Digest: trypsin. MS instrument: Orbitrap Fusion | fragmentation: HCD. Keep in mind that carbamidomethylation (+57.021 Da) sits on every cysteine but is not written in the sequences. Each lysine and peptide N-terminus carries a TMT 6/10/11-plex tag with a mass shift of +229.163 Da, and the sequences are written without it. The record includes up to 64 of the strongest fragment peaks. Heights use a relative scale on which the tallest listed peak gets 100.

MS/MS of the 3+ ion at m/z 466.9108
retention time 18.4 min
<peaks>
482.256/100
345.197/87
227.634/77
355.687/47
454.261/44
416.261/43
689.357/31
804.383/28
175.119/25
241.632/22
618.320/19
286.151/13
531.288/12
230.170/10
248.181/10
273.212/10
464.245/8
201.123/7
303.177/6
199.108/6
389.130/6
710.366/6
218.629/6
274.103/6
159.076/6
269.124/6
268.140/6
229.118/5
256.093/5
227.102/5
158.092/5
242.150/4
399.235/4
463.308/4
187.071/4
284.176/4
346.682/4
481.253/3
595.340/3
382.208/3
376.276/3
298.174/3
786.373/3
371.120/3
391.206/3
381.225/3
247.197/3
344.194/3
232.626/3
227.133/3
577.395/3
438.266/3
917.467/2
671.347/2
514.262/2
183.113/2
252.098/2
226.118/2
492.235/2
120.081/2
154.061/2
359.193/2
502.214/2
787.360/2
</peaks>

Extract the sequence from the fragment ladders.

The 3+ precursor ion, m/z 466.9108, has neutral mass 1397.711 Da.

y series, C-terminal residue first, counted from water plus a proton (19.018):
y1 175.119: +156.101 = R
y2 303.177: +128.058 = Q
y3 416.261: +113.084 = L/I
y4 531.288: +115.027 = D
y5 618.320: +87.032 = S
y6 689.357: +71.037 = A
y7 804.383: +115.026 = D
y8 917.467: +113.084 = L/I
MH+ - last y ion: 481.25 = perhaps D + H, after taking off the terminal +229.16 (order unknown)

We read the b series from the N-terminus, starting from a proton (1.007):
b1 345.197: +344.190 = D with the terminal +229.16
b2 482.256: +137.059 = H
b3 595.340: +113.084 = L/I
b4 710.366: +115.026 = D

For the matched peptide, DHLDASDLQR, the calculated mass is 1397.710 Da. The mass differences alone cannot distinguish L from I.

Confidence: 0.99
Peaks accounted for:
y1-NH3: 158.092
internal AS: 159.076
y1: 175.119
internal DA: 187.071
internal LD-CO: 201.123
internal LD: 229.118
cleaved tag: 230.170
b2-H2O 2+: 232.626
b2 2+: 241.632
internal LQ: 242.150
internal DAS-H2O: 256.093
internal DAS: 274.103
y2-NH3: 286.151
b3 2+: 298.174
y2: 303.177
b1: 345.197
b4-H2O 2+: 346.682
b4 2+: 355.687
internal DASD: 389.130
b5 2+: 391.206
y3-NH3: 399.235
y3: 416.261
a2: 454.261
b2-H2O: 464.245
b2: 482.256
b7 2+: 492.235
y4-NH3: 514.262
y4: 531.288
b3: 595.340
y5: 618.320
y6-H2O: 671.347
y6: 689.357
b4: 710.366
y7-H2O: 786.373
y7-NH3: 787.360
y7: 804.383
y8: 917.467